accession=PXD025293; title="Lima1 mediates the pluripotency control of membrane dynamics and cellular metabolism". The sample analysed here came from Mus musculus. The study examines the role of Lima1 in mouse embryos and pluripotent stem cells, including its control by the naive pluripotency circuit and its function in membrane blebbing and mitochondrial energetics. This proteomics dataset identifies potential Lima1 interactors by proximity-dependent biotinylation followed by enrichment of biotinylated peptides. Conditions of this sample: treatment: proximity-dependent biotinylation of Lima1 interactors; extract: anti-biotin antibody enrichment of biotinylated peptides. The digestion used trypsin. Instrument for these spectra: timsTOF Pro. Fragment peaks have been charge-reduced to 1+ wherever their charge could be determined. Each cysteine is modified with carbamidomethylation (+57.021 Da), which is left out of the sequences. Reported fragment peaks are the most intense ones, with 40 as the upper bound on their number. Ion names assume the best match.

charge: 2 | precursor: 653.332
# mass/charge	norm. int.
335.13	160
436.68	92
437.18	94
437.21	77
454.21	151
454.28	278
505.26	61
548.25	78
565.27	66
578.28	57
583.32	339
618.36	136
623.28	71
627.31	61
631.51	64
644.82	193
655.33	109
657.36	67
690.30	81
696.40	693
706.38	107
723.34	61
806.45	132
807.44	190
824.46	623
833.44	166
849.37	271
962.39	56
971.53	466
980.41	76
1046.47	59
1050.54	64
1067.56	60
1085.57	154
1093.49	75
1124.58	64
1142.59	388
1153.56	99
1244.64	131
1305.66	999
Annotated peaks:
- 1305.66: parent
- 696.40: y6
- 824.46: y7
- 971.53: y8
- 1142.59: y10
- 583.32: y5
- 454.28: y4
- 644.82: parent-NH3++
- 807.44: y7-NH3
- 335.13: b3
- 1085.57: y9
- 806.45: y7-H2O
- 437.21: int LEGH
- 1124.58: y10-H2O
- 723.34: b6
- 1067.56: y9-H2O
- 1046.47: b9
Proposed sequence: YGNFQLEGHLK
Confidence in the match: confident
Matched intensity: 69%
Bonds covered: 8 of 10
Source protein: Presequence protease, mitochondrial (Pitrm1, Q8K411)
Precursor neutral mass: 1304.649 Da